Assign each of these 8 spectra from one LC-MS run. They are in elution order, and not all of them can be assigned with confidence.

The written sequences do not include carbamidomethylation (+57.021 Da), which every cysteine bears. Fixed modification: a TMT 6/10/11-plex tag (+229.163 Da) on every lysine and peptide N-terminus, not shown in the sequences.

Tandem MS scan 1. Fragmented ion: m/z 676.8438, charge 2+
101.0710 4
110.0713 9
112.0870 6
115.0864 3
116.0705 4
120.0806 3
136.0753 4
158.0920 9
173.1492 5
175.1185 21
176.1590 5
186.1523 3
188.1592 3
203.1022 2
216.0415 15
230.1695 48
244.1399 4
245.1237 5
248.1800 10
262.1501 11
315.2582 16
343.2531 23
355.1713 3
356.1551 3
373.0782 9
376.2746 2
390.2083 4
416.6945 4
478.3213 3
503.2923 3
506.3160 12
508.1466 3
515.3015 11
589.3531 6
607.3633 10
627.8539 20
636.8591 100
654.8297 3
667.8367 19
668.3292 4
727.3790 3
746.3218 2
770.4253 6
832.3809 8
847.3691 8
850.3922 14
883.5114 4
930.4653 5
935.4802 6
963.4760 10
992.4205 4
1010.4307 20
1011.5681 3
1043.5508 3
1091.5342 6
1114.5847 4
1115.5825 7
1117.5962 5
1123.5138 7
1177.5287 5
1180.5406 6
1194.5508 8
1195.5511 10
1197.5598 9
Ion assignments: 175.1185 -> y1 +R, 262.1501 -> y2 +S, 390.2083 -> y3 +Q, 503.2923 -> y4 +I, 746.3218 -> y5 +Y[+79.9663], 847.3691 -> y6 +T, 1010.4307 -> y7 +Y, 343.2531 -> b1 +L, 506.3160 -> b2 +Y, 607.3633 -> b3 +T, 850.3922 -> b4 +Y[+79.9663], 963.4760 -> b5 +I, 1091.5342 -> b6 +Q, 158.0920 -> y1-NH3, 244.1399 -> y2-H2O, 245.1237 -> y2-NH3, 992.4205 -> y7-H2O, 589.3531 -> b3-H2O, 832.3809 -> b4-H2O, 315.2582 -> a1, 478.3213 -> a2, 935.4802 -> a5, 627.8539 -> prec-H3PO4^2, 667.8367 -> prec-H2O^2, 668.3292 -> prec-NH3^2, 508.1466 -> internal YTY[+79.9663], 101.0710 -> immonium Q, 112.0870 -> immonium R-NH3, 136.0753 -> immonium Y, 216.0415 -> immonium Y(ph), 230.1695 -> intact tag
Best hit: LYTY[+79.9663]IQSR
Assignment confidence: almost certain
Molecular formula: C56[13C]4H95N13[15N]O19P; Cleavages seen: 7 of 7; Source protein: Dual specificity tyrosine-phosphorylation-regulated kinase 3 (DYRK3, O43781); Stretches of unproven order: none

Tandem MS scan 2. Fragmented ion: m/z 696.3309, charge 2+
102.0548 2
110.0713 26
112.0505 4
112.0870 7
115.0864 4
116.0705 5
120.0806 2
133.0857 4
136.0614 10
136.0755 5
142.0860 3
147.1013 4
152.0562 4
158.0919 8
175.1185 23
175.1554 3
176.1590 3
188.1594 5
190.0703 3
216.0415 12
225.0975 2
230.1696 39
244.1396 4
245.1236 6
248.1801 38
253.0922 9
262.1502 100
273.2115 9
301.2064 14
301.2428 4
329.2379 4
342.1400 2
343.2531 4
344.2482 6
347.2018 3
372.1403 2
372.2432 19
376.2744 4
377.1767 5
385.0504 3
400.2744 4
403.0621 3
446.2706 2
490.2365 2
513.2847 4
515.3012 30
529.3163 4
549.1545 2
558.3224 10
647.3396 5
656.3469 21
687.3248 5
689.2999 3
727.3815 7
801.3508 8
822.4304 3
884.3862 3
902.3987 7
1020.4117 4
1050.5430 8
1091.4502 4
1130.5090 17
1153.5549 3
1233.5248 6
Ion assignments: 175.1185 -> y1 +R, 262.1502 -> y2 +S, 377.1767 -> y3 +D, 1020.4117 -> y7, 1091.4502 -> y8 +A, 301.2064 -> b1 +A, 372.2432 -> b2 +A, 558.3224 -> b3 +W, 801.3508 -> b4 +Y[+79.9663], 902.3987 -> b5 +T, 1130.5090 -> b7 +ID, 158.0919 -> y1-NH3, 244.1396 -> y2-H2O, 245.1236 -> y2-NH3, 884.3862 -> b5-H2O, 273.2115 -> a1, 344.2482 -> a2, 647.3396 -> prec-H3PO4^2, 687.3248 -> prec-H2O^2, 112.0870 -> immonium R-NH3, 136.0755 -> immonium Y, 216.0415 -> immonium Y(ph), 230.1696 -> intact tag
Best hit: AAWY[+79.9663]TIDSR
Assignment confidence: almost certain
Molecular formula: C57[13C]4H92N14[15N]O20P; Cleavages seen: 8 of 8; Source protein: Titin (TTN, Q8WZ42); Stretches of unproven order: none

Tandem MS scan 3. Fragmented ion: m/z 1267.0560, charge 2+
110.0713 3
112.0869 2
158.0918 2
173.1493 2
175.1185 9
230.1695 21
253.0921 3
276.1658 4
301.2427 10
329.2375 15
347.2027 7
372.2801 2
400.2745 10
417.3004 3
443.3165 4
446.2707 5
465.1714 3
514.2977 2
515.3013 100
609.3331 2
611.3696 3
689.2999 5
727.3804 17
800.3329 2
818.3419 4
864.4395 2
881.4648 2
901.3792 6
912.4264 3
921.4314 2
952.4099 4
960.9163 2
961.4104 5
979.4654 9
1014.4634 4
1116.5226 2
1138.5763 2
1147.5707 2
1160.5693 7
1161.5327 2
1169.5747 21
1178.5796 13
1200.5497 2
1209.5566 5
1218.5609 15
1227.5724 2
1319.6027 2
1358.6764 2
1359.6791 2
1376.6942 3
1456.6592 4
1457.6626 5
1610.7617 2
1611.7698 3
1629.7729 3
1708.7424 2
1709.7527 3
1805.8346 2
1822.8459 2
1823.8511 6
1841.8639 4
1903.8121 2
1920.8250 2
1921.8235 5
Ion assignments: 175.1185 -> y1 +R, 276.1658 -> y2 +T, 347.2027 -> y3 +A, 446.2707 -> y4 +V, 689.2999 -> y5 +Y[+79.9663], 818.3419 -> y6 +E, 329.2375 -> b1 +V, 400.2745 -> b2 +A, 515.3013 -> b3 +D, 727.3804 -> b5 +PD, 864.4395 -> b6 +H, 979.4654 -> b7 +D, 1116.5226 -> b8 +H, 158.0918 -> y1-NH3, 800.3329 -> y6-H2O, 901.3792 -> y7-H3PO4, 1014.4634 -> y8-H3PO4, 1161.5327 -> y9-H3PO4, 1218.5609 -> y10-H3PO4, 1319.6027 -> y11-H3PO4, 1456.6592 -> y12-H3PO4, 1708.7424 -> y14-H3PO4, 1920.8250 -> y16-H3PO4, 960.9163 -> y16-H3PO4^2, 301.2427 -> a1, 372.2801 -> a2, 253.0921 -> internal DH, 465.1714 -> internal DPDH, 110.0713 -> immonium H, 112.0869 -> immonium R-NH3, 230.1695 -> intact tag, 961.4104 -> y16-H3PO4^2 iso1, 1457.6626 -> y12-H3PO4 iso1, 1709.7527 -> y14-H3PO4 iso1
Best hit: VADPDHDHTGFLT[+79.9663]EY[+79.9663]VATR
Assignment confidence: almost certain
Molecular formula: C102[13C]4H160N27[15N]O40P2; Cleavages seen: 13 of 18; Source protein: Mitogen-activated protein kinase 1 (MAPK1, P28482); Stretches of unproven order: P4-D5, T9-T13

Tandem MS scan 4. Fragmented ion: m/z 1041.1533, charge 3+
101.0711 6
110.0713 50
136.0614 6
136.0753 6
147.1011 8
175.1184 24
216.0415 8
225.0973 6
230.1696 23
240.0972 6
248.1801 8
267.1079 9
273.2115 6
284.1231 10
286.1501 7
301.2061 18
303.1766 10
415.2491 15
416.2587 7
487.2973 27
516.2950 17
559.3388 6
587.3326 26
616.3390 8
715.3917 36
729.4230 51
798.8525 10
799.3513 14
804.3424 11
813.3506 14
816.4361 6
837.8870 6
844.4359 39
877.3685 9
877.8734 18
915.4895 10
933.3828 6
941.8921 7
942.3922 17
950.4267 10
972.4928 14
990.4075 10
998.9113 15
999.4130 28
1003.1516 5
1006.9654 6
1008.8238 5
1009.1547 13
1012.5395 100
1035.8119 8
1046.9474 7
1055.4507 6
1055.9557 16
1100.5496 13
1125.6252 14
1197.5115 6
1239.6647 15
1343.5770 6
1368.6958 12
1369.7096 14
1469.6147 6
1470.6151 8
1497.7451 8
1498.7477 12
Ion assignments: 175.1184 -> y1 +R, 303.1766 -> y2 +Q, 416.2587 -> y3 +L, 487.2973 -> y4 +A, 616.3390 -> y5 +E, 729.4230 -> y6 +L, 915.4895 -> y8 +AD, 1012.5395 -> y9 +P, 1125.6252 -> y10 +L, 1239.6647 -> y11 +N, 1368.6958 -> y12 +E, 1497.7451 -> y13 +E, 301.2061 -> b1 +A, 415.2491 -> b2 +N, 516.2950 -> b3 +T, 587.3326 -> b4 +A, 715.3917 -> b5 +Q, 844.4359 -> b6 +E, 972.4928 -> b7 +Q, 1100.5496 -> b8 +Q, 1343.5770 -> b9 +Y[+79.9663], 877.3685 -> b13^2, 941.8921 -> b14^2 +E, 998.9113 -> b15^2 +N, 1055.4507 -> b16^2 +L, 286.1501 -> y2-NH3, 1469.6147 -> b11-H2O, 1470.6151 -> b11-NH3, 804.3424 -> b12-NH3^2, 933.3828 -> b14-NH3^2, 990.4075 -> b15-NH3^2, 1046.9474 -> b16-NH3^2, 273.2115 -> a1, 559.3388 -> a4, 816.4361 -> a6, 225.0973 -> internal SH, 267.1079 -> internal HE, 284.1231 -> internal PAD, 101.0711 -> immonium Q, 110.0713 -> immonium H, 136.0753 -> immonium Y, 216.0415 -> immonium Y(ph), 230.1696 -> intact tag, 877.8734 -> b13^2 iso1, 999.4130 -> b15^2 iso1, 1369.7096 -> y12 iso1, 1498.7477 -> y13 iso1
Best hit: ANTAQEQQY[+79.9663]GSHEENLPADLEALQR
Assignment confidence: almost certain
Molecular formula: C125[13C]4H203N37[15N]O50P; Cleavages seen: 21 of 24; Source protein: Gap junction gamma-1 protein (GJC1, P36383); Stretches of unproven order: G10-H12, A18-D19

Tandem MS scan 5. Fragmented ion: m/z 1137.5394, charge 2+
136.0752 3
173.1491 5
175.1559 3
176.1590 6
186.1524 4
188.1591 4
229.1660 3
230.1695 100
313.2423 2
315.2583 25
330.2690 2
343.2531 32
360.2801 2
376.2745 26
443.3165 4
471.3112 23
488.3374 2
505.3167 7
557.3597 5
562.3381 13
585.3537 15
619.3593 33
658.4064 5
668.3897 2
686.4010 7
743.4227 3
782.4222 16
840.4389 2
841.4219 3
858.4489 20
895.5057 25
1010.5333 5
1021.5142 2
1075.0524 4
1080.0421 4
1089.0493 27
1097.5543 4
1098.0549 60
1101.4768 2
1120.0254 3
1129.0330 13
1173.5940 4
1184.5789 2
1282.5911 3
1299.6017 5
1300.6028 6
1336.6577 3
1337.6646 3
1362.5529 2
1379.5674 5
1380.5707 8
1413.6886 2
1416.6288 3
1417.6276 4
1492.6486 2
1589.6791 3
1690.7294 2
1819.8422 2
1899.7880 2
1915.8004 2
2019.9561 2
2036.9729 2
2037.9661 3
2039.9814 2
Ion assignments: 376.2745 -> y1 +K, 505.3167 -> y2 +E, 562.3381 -> y3 +G, 619.3593 -> y4 +G, 782.4222 -> y5 +Y, 895.5057 -> y6 +L, 1010.5333 -> y7 +D, 1173.5940 -> y8 +Y, 1416.6288 -> y9 +Y[+79.9663], 343.2531 -> b1 +I, 471.3112 -> b2 +Q, 585.3537 -> b3 +N, 686.4010 -> b4 +T, 743.4227 -> b5 +G, 858.4489 -> b6 +D, 1101.4768 -> b7 +Y[+79.9663], 1379.5674 -> b9 +YD, 1492.6486 -> b10 +L, 668.3897 -> b4-H2O, 840.4389 -> b6-H2O, 841.4219 -> b6-NH3, 1362.5529 -> b9-NH3, 315.2583 -> a1, 443.3165 -> a2, 557.3597 -> a3, 658.4064 -> a4, 1129.0330 -> prec-NH3^2, 136.0752 -> immonium Y, 230.1695 -> intact tag, 1380.5707 -> b9 iso1, 1417.6276 -> y9 iso1
Best hit: IQNTGDY[+79.9663]YDLYGGEK
Assignment confidence: almost certain
Molecular formula: C93[13C]8H151N20[15N]2O35P; Cleavages seen: 14 of 14; Source protein: Tyrosine-protein phosphatase non-receptor type 11 (PTPN11, Q06124); Stretches of unproven order: none

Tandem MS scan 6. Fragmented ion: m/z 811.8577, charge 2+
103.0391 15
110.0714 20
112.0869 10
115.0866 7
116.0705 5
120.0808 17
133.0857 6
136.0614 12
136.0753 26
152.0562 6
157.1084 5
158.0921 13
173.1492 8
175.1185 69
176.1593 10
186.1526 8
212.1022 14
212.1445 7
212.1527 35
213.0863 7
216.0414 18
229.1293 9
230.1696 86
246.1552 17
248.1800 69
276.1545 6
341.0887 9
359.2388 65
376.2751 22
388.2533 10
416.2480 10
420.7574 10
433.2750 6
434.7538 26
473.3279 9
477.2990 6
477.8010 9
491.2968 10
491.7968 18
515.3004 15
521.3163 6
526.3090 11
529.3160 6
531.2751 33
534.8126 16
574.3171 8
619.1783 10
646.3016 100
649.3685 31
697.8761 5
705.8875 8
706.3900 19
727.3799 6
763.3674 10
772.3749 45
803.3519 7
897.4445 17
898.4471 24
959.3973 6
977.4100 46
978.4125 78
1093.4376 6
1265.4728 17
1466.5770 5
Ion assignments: 175.1185 -> y1 +R, 246.1552 -> y2 +A, 359.2388 -> y3 +I, 977.4100 -> y7, 416.2480 -> b1 +W, 531.2751 -> b2 +D, 646.3016 -> b3 +D, 157.1084 -> y1-H2O, 158.0921 -> y1-NH3, 229.1293 -> y2-NH3, 959.3973 -> y7-H2O, 388.2533 -> a1, 619.1783 -> internal DPY[+79.9663]Y, 112.0869 -> immonium R-NH3, 136.0753 -> immonium Y, 216.0414 -> immonium Y(ph), 230.1696 -> intact tag
Best hit: WDDPY[+79.9663]YDIAR
Assignment confidence: more likely than not
Close rivals: WDDPYY[+79.9663]DIAR - less likely
Too few site-determining ions to place the modification firmly.
Source protein: Rho GTPase-activating protein 1 (ARHGAP1, Q07960)

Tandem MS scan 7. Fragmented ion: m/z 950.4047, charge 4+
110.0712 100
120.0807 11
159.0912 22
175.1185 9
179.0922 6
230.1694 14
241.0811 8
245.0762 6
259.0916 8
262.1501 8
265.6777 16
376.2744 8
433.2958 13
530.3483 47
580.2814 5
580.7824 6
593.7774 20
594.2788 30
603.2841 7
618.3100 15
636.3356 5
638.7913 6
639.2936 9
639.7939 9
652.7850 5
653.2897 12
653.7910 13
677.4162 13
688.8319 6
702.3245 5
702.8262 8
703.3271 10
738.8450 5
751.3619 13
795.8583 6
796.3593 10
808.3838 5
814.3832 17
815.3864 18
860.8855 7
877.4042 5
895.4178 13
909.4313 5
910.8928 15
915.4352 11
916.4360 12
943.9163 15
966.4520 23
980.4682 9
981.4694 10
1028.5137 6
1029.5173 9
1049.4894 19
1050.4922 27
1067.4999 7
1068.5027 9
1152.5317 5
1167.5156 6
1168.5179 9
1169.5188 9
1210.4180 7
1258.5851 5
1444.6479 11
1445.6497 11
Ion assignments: 376.2744 -> y1 +K, 433.2958 -> y2 +G, 530.3483 -> y3 +P, 265.6777 -> y3^2, 677.4162 -> y4 +F, 943.9163 -> y13^2, 636.3356 -> b4, 751.3619 -> b5 +D, 808.3838 -> b6 +G, 895.4178 -> b7 +S, 966.4520 -> b8 +A, 1152.5317 -> b9 +W, 877.4042 -> b7-H2O, 110.0712 -> immonium H, 120.0807 -> immonium F, 159.0912 -> immonium W, 230.1694 -> intact tag
Best hit: MAGFDGSAWDEEEEEPPDHQYY[+79.9663]NDFPGK
Assignment confidence: about even
Close rivals: MAGFDGSAWDEEEEEPPDHQY[+79.9663]YNDFPGK - about even
Too few site-determining ions to place the modification firmly.
Source protein: SHC-transforming protein 1 (SHC1, P29353)

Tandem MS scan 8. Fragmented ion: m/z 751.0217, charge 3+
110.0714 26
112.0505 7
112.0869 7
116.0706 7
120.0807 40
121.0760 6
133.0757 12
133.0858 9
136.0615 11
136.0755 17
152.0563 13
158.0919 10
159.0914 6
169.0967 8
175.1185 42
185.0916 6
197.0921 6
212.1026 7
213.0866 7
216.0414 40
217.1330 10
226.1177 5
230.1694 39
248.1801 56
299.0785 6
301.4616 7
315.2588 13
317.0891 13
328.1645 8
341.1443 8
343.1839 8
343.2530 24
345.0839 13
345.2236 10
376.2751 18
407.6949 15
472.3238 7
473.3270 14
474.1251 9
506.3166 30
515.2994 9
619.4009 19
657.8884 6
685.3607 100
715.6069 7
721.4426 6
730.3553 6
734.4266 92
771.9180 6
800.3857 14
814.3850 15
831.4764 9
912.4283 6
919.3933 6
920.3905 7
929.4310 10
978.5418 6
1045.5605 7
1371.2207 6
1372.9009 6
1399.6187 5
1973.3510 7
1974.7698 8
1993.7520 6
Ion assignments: 175.1185 -> y1 +R, 345.2236 -> y3 +AV, 685.3607 -> y6 +PNE, 343.1839 -> y6^2, 800.3857 -> y7 +D, 929.4310 -> y8 +E, 343.2530 -> b1 +I, 506.3166 -> b2 +Y, 619.4009 -> b3 +I, 734.4266 -> b4 +D, 831.4764 -> b5 +P, 978.5418 -> b6 +F, 158.0919 -> y1-NH3, 315.2588 -> a1, 185.0916 -> internal DP-CO, 212.1026 -> internal PN, 213.0866 -> internal DP, 317.0891 -> internal TY[+79.9663]-CO, 341.1443 -> internal PNE, 345.0839 -> internal TY[+79.9663], 474.1251 -> internal TY[+79.9663]E, 112.0869 -> immonium R-NH3, 120.0807 -> immonium F, 136.0755 -> immonium Y, 216.0414 -> immonium Y(ph), 230.1694 -> intact tag
Best hit: IYIDPFTY[+79.9663]EDPNEAVR
Assignment confidence: highly likely
Molecular formula: C97[13C]4H149N21[15N]O34P; Cleavages seen: 11 of 15; Stretches of unproven order: T7-Y8, P11-E13, A14-V15

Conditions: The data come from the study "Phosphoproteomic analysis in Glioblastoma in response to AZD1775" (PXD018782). The sample derives from Homo sapiens. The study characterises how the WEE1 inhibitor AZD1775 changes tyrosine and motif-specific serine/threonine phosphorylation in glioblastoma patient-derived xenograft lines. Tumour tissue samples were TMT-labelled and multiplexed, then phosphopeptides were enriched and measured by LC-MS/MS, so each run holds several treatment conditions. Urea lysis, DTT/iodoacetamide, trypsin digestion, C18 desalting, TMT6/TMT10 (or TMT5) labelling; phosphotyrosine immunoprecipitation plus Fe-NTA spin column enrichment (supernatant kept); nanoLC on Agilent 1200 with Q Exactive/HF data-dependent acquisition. The sample: strain: patient-derived xenograft line GBM12; material: glioblastoma xenograft tumour tissue; health: glioblastoma; method: TMT10plex labelling. enzyme=trypsin. The technique used to fragment the peptides was HCD.